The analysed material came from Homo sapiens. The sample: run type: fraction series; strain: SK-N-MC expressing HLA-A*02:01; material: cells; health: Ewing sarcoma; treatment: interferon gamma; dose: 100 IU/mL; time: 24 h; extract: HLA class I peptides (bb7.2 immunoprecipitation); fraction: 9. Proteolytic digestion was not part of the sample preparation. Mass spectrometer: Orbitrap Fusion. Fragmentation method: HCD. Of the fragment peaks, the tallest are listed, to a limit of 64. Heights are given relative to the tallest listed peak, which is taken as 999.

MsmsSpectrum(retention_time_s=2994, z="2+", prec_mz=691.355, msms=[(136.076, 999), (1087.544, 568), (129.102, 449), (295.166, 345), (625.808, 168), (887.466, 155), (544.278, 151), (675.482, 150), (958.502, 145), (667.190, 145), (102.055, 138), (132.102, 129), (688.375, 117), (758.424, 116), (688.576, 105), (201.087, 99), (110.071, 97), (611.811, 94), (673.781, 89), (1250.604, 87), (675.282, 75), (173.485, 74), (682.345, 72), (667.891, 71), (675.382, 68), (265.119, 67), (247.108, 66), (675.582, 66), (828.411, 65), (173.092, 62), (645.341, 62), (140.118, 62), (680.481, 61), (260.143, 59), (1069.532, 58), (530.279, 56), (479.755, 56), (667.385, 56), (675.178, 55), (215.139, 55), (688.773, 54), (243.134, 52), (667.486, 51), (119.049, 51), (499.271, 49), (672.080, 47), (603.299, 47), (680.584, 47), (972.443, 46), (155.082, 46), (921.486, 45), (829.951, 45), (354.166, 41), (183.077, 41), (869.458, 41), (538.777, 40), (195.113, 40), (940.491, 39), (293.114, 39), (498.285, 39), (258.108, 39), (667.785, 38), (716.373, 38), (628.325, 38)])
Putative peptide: KMKQELEAEYL (prob. 99%)
Explained intensity: 59%
Peak assignments: 132.102 = y1, 295.166 = y2, 260.143 = b2, 645.341 = b5, 758.424 = b6, 887.466 = b7, 958.502 = b8, 479.755 = b8(2+), 1087.544 = b9, 544.278 = b9(2+), 1250.604 = b10, 625.808 = b10(2+), 498.285 = b4-H2O, 499.271 = b4-NH3, 869.458 = b7-H2O, 940.491 = b8-H2O, 1069.532 = b9-H2O, 682.345 = prec-H2O(2+), 173.092 = internal EA-CO, 183.077 = internal EA-H2O, 201.087 = internal EA, 215.139 = internal EL-CO, 243.134 = internal EL, 258.108 = internal QE, 265.119 = internal EY-CO, 293.114 = internal EY, 102.055 = immonium E, 136.076 = immonium Y